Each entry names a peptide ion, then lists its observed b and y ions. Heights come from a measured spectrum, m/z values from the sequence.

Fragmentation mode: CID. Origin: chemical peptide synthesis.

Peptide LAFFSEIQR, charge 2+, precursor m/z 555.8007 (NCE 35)
997.510|7 <y8>,
936.483|12 <b8>,
926.473|70 <y7>,
808.424|7 <b7>,
779.405|68 <y6>,
695.340|7 <b6>,
632.336|83 <y5>,
566.297|3 <b5>,
545.304|17 <y4>,
499.259|14 <y8^2+>,
479.265|16 <b4>,
463.740|100 <y7^2+>,
416.262|15 <y3>,
390.206|1 <y6^2+>,
332.197|20 <b3>,
316.672|1 <y5^2+>,
303.178|10 <y2>,
273.156|1 <y4^2+>,
185.128|12 <b2>,
175.119|5 <y1>

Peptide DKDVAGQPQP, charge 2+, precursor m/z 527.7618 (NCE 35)
939.489|100 <y9>,
939.453|100 <b9>,
811.394|10 <y8>,
714.342|72 <b7>,
696.367|5 <y7>,
597.299|28 <y6>,
586.283|9 <b6>,
470.248|67 <y9^2+>,
470.230|67 <b9^2+>,
469.241|13 <y4>,
458.225|29 <b4>,
406.201|1 <b8^2+>,
359.156|5 <b3>,
341.182|92 <y3>,
293.645|1 <b6^2+>,
265.134|1 <b5^2+>,
244.129|4 <y2>

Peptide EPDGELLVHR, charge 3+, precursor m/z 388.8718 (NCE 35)
853.430|1 <b8>,
766.457|1 <y6>,
754.362|1 <b7>,
641.278|1 <b6>,
637.414|1 <y5>,
528.194|1 <b5>,
524.330|1 <y4>,
518.283|1 <y9^2+>,
495.748|1 <b9^2+>,
469.756|100 <y8^2+>,
412.243|47 <y7^2+>,
411.246|2 <y3>,
399.151|1 <b4>,
383.732|1 <y6^2+>,
342.130|1 <b3>,
319.211|73 <y5^2+>,
312.178|1 <y2>,
262.669|12 <y4^2+>,
227.103|1 <b2>,
206.127|2 <y3^2+>,
175.119|1 <y1>,
156.593|1 <y2^2+>

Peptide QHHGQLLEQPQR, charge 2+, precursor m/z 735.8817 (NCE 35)
1342.698|1 <y11>,
1296.644|5 <b11>,
1205.639|76 <y10>,
1168.586|2 <b10>,
1071.533|13 <b9>,
1068.580|46 <y9>,
1011.558|7 <y8>,
943.474|17 <b8>,
883.500|16 <y7>,
814.432|4 <b7>,
770.416|17 <y6>,
701.348|20 <b6>,
671.852|44 <y11^2+>,
657.331|25 <y5>,
603.323|100 <y10^2+>,
588.264|5 <b5>,
584.797|3 <b10^2+>,
536.270|6 <b9^2+>,
528.289|45 <y4>,
506.283|2 <y8^2+>,
460.205|4 <b4>,
442.253|4 <y7^2+>,
403.184|6 <b3>,
400.230|46 <y3>,
303.178|1 <y2>,
266.125|20 <b2>

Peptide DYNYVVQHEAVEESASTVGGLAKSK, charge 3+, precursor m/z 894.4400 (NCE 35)
1922.840|1 <b17>,
1821.793|1 <b16>,
1799.913|1 <y18>,
1734.761|1 <b15>,
1663.724|1 <b14>,
1662.854|1 <y17>,
1576.691|3 <b13>,
1533.812|2 <y16>,
1462.775|2 <y15>,
1447.649|5 <b12>,
1363.706|5 <y14>,
1318.606|17 <b11>,
1283.643|1 <y24^2+>,
1268.104|7 <b24^2+>,
1234.664|7 <y13>,
1224.588|1 <b23^2+>,
1219.538|11 <b10>,
1202.111|16 <y23^2+>,
1160.540|1 <b22^2+>,
1148.501|4 <b9>,
1145.090|29 <y22^2+>,
1125.021|1 <b21^2+>,
1105.621|13 <y12>,
1068.479|4 <b20^2+>,
1063.558|71 <y21^2+>,
1019.458|12 <b8>,
1018.589|12 <y11>,
1014.024|100 <y20^2+>,
1011.458|1 <b18^2+>,
964.490|26 <y19^2+>,
947.552|29 <y10>,
911.400|2 <b16^2+>,
900.460|12 <y18^2+>,
867.884|4 <b15^2+>,
860.520|25 <y9>,
832.365|14 <b14^2+>,
831.931|14 <y17^2+>,
788.849|5 <b13^2+>,
767.410|7 <y16^2+>,
759.472|18 <y8>,
754.341|4 <b6>,
731.891|3 <y15^2+>,
724.328|5 <b12^2+>,
682.357|3 <y14^2+>,
660.404|33 <y7>,
659.807|3 <b11^2+>,
655.272|9 <b5>,
617.836|4 <y13^2+>,
610.273|7 <b10^2+>,
603.382|8 <y6>,
574.754|1 <b9^2+>,
556.204|14 <b4>,
553.314|4 <y12^2+>,
546.361|2 <y5>,
510.233|2 <b8^2+>,
509.798|2 <y11^2+>,
474.280|3 <y10^2+>,
433.277|4 <y4>,
430.764|1 <y9^2+>,
393.140|8 <b3>,
380.240|1 <y8^2+>,
362.240|2 <y3>,
302.195|1 <y6^2+>,
279.098|3 <b2>,
273.684|1 <y5^2+>